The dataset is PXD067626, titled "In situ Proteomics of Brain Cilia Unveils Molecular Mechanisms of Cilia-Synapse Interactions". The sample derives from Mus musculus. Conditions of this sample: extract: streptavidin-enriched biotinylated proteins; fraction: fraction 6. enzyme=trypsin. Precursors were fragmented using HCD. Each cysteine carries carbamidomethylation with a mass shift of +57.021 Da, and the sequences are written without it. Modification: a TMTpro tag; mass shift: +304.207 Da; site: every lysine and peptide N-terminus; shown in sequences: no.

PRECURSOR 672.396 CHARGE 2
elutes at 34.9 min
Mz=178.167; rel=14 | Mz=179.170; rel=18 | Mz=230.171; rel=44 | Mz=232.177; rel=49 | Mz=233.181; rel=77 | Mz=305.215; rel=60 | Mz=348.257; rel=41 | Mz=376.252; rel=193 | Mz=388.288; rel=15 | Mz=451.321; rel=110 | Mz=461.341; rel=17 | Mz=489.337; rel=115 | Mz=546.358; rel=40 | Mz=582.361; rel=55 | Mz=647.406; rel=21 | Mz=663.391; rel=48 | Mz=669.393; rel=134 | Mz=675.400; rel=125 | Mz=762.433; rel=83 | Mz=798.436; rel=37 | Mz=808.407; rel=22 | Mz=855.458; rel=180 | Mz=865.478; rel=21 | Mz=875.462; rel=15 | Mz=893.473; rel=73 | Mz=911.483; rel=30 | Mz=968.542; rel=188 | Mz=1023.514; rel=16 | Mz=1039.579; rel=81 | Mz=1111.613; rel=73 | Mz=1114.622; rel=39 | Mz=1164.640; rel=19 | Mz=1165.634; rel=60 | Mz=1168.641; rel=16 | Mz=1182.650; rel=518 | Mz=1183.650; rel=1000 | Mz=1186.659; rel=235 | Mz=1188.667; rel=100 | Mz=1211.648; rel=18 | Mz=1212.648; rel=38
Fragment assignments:
451.321 → y1
582.361 → y2
669.393 → y3
798.436 → y4
855.458 → y5
968.542 → y6
376.252 → b1
489.337 → b2
546.358 → b3
675.400 → b4
762.433 → b5
893.473 → b6
875.462 → b6-18
348.257 → a1
461.341 → a2
647.406 → a4
865.478 → a6
663.391 → precursor-18^2+
305.215 → cleaved tag
Suggested sequence: ALGESMK
Probability correct: 99%
Mods: only the fixed ones
Molecular formula: C46[13C]14H104N10[15N]4O17S
Bond coverage: 6 of 6
Species: Mus musculus
Neutral mass: 1342.777 Da
Order not shown by the fragments: none